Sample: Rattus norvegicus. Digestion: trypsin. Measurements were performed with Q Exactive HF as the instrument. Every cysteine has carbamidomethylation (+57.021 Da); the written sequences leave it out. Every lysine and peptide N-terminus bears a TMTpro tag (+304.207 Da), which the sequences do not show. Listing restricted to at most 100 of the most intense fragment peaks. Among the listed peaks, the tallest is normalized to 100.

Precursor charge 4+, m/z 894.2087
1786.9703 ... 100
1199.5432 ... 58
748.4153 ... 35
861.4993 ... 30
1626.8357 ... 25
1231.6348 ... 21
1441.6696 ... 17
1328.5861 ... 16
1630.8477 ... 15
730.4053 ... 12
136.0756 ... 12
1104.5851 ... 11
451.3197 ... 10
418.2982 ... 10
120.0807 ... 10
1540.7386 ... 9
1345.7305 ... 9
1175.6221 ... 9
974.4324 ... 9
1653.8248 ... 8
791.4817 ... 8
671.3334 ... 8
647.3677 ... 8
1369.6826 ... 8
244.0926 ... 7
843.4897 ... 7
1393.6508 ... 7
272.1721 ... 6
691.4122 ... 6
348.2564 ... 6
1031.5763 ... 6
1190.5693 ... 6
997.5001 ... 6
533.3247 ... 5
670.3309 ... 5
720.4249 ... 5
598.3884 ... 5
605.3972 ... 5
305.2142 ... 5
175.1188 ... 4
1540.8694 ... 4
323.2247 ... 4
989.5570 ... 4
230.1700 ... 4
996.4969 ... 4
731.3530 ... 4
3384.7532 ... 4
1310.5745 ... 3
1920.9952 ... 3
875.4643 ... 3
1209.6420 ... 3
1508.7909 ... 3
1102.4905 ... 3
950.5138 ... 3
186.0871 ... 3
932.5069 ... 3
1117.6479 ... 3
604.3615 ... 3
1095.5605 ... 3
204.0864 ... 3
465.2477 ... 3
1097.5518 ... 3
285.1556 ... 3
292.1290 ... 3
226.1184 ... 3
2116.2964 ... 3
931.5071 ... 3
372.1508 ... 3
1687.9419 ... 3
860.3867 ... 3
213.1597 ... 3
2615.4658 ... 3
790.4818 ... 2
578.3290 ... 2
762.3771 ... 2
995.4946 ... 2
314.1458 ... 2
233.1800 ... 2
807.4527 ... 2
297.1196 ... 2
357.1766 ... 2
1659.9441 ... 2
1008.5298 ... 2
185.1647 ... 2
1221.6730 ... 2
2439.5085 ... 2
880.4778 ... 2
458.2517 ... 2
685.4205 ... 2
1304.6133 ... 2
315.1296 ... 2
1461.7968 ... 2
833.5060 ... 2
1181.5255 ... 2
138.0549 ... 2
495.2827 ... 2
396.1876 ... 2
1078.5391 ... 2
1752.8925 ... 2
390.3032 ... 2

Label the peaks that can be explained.
175.1188	y1 +R
272.1721	y2 +P
458.2517	y3 +W
731.3530	y6 +DGT
860.3867	y7 +E
974.4324	y8 +N
1102.4905	y9 +Q
1199.5432	y10 +P
1328.5861	y11 +E
1441.6696	y12 +I
1540.7386	y13 +V
1653.8248	y14 +L
1752.8925	y15 +V
418.2982	b1 +L
533.3247	b2 +D
647.3677	b3 +N
748.4153	b4 +T
861.4993	b5 +I
989.5570	b6 +Q
1104.5851	b7 +D
1175.6221	b8 +A
1345.7305	b10 +GL
1508.7909	b11 +Y
1920.9952	b15
1181.5255	y10-H2O
1310.5745	y11-H2O
730.4053	b4-H2O
843.4897	b5-H2O
390.3032	a1
720.4249	a4
833.5060	a5
185.1647	int VL-CO
186.0871	int QG
213.1597	int VL
226.1184	int PQ
244.0926	int QD
285.1556	int GQV
292.1290	int YQ
314.1458	int QGQ
315.1296	int QDA
357.1766	int IQD
372.1508	int QNE
136.0756	imm. Y
305.2142	cleaved tag

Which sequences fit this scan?
LDNTIQDAGLYQGQVLVIEPQNEDGTWPR
ID confidence: high, 99%